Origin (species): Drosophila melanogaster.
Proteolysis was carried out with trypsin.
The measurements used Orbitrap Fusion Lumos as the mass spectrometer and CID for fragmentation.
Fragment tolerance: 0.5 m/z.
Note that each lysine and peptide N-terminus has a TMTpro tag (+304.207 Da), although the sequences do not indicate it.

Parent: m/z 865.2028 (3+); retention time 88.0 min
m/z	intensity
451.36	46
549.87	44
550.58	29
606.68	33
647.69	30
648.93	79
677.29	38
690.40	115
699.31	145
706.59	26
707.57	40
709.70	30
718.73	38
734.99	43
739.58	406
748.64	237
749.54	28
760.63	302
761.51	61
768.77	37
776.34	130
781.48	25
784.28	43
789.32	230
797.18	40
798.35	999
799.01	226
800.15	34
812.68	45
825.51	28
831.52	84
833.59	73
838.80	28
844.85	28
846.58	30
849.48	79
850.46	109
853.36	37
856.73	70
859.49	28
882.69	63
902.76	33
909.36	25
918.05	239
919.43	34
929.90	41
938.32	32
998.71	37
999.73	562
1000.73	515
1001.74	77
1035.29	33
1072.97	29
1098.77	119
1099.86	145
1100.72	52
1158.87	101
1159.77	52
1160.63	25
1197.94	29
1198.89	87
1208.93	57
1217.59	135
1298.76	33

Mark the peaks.
451.36 is y1 +K, 760.63 is y4 +PLV, 831.52 is y5 +A, 902.76 is y6 +A, 999.73 is y7 +P, 1098.77 is y8 +V, 1197.94 is y9 +V, 1298.76 is y10 +T, 718.73 is y11²⁺ +H, 849.48 is b6, 1158.87 is b9 +PLV, 699.31 is b11²⁺ +HT, 748.64 is b12²⁺ +V, 798.35 is b13²⁺ +V, 846.58 is b14²⁺ +P, 739.58 is b12-H2O²⁺, 789.32 is b13-H2O²⁺, 690.40 is b11-H2O²⁺ or b11-NH3²⁺, 761.51 is y4+i, 1159.77 is b9+i

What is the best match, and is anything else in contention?
- TVVSSAPLVHTVVPAAPLVK 0.99

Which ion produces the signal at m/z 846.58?
The m/z 846.58 peak is b14²⁺, meaning the first 14 residues (TVVSSAPLVHTVVP), charge 2+.

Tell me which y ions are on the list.
y1, y4, y5, y6, y7, y8, y9, y10 and y11.

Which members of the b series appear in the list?
b6, b9, b11, b12, b13 and b14.

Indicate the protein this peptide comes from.
MIP13928p (CG13059-RA, C9QNW6), residues 121 to 140 (shared; other genes: 1).